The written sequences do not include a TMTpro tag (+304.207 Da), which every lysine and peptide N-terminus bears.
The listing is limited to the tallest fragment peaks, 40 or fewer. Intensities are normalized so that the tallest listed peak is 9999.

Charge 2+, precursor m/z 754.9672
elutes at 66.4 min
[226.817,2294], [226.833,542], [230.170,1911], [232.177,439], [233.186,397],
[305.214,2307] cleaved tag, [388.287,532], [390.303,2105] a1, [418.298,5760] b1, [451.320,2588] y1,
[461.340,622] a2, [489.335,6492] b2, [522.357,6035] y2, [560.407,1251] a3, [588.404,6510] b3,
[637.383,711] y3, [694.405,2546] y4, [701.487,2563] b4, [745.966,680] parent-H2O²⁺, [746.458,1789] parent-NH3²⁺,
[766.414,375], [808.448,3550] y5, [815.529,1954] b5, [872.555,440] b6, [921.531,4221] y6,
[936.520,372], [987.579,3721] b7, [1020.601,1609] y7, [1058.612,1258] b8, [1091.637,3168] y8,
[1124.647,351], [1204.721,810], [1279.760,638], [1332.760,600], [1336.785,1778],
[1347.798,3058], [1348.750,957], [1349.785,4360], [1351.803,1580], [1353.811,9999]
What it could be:
* LAVLNGDAK [99%]
Modifications: only the fixed ones | Molecular formula: C55[13C]14H119N13[15N]4O19 | Calculated monoisotopic mass: 1507.9219 Da | Matched intensity: 67% | Bond coverage: 8 of 8 | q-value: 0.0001 | Neutral mass: 1507.920 Da | Order not fixed by the main ion series: none

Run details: Proteolysis was carried out with trypsin. Instrument for these spectra: Orbitrap Fusion Lumos.